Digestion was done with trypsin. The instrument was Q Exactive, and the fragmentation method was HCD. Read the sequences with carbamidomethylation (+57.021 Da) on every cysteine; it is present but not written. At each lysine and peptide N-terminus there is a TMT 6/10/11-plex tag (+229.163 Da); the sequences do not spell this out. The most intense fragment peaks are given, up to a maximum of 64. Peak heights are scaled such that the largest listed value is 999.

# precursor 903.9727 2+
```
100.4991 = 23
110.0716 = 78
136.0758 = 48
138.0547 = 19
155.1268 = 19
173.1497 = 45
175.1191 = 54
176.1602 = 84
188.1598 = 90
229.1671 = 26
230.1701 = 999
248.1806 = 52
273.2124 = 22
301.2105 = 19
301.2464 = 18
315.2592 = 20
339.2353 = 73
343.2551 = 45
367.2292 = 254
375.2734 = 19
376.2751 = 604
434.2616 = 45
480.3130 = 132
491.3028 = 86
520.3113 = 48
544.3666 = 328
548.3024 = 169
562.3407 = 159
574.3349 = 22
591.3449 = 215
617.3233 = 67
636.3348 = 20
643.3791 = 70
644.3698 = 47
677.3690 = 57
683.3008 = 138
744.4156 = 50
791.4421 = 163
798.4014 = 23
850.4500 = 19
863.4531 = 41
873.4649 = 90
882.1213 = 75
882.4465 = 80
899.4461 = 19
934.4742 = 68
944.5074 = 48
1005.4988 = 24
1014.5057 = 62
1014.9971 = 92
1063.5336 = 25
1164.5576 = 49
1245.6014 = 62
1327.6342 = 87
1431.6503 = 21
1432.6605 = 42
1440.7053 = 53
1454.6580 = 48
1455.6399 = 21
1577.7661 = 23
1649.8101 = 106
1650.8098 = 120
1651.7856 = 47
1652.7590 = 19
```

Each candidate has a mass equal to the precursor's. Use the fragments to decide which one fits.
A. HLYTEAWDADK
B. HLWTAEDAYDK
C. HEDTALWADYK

HLYTEAWDADK, option A. b and y ion matches: 18 for A, 7 for B and 5 for C.

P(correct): 0.99
Marked peaks:
mz,ion
110.07,imm H
136.08,imm Y
230.17,whole tag
339.24,a1
367.23,b1
376.28,y1
480.31,b2
491.30,y2
562.34,y3
643.38,b3
677.37,y4
744.42,b4
863.45,y5
873.46,b5
934.47,y6
944.51,b6
1063.53,y7
1164.56,y8
1245.60,b8
1327.63,y9
1431.65,b10
1440.71,y10